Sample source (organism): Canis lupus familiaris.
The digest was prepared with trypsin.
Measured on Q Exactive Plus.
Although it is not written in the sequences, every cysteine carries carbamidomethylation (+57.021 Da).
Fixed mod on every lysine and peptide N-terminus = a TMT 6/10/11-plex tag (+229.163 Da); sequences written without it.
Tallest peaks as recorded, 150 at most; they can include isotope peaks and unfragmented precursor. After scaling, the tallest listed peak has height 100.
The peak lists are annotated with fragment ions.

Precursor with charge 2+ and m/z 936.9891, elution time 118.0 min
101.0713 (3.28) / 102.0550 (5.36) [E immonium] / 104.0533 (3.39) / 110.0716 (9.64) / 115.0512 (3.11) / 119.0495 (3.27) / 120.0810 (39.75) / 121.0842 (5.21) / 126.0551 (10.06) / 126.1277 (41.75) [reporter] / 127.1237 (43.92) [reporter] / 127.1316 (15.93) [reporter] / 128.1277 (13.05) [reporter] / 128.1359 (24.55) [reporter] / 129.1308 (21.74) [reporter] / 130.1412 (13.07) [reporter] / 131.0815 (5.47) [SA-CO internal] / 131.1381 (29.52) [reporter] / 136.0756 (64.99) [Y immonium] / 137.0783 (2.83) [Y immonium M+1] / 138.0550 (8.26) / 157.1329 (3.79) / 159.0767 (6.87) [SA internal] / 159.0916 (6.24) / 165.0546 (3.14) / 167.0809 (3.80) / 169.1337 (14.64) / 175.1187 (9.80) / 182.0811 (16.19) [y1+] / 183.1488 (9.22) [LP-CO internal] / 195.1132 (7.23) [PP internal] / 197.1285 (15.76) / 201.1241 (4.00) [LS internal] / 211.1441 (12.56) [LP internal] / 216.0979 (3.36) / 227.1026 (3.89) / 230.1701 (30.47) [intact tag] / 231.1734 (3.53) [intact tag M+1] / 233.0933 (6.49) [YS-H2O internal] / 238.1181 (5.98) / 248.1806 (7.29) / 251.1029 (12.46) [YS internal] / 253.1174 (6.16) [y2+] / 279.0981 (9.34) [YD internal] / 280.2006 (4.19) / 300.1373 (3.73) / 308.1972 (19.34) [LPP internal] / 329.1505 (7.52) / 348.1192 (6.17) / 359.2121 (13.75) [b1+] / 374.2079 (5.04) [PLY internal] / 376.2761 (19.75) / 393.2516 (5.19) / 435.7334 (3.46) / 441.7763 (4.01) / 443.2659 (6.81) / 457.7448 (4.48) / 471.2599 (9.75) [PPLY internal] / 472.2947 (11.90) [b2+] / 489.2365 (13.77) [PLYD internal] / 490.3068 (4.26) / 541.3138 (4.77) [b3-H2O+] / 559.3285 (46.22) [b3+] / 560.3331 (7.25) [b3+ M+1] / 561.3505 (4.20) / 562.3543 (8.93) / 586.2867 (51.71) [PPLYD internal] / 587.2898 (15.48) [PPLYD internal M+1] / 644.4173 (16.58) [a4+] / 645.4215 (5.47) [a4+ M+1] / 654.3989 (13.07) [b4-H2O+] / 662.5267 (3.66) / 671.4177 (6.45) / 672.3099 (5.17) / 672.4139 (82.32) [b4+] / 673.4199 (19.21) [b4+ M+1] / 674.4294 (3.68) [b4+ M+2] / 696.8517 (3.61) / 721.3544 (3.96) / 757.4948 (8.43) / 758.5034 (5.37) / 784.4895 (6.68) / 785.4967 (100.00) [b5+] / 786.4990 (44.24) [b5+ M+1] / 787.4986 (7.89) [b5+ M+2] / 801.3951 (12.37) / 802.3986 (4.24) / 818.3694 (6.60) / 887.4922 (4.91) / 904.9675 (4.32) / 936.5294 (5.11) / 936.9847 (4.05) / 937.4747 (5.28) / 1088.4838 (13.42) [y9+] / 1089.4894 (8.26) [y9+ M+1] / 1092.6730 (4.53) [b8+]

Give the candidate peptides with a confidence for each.
ELSLLPPLYDYSAY (confidence 0.90)

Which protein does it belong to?
Complement component C7 (C7, A0A8P0T2K7), residues 279 to 292 (not unique: other genes encoding it, 7).

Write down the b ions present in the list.
b1, b2, b3, b4, b5 and b8.

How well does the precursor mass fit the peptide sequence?
The calculated value is m/z 936.9953, and the resulting error is -6.6 ppm.

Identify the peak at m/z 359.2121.
The peak at m/z 359.2121 comes from b1+, that is, the first residue (E), charge 1+.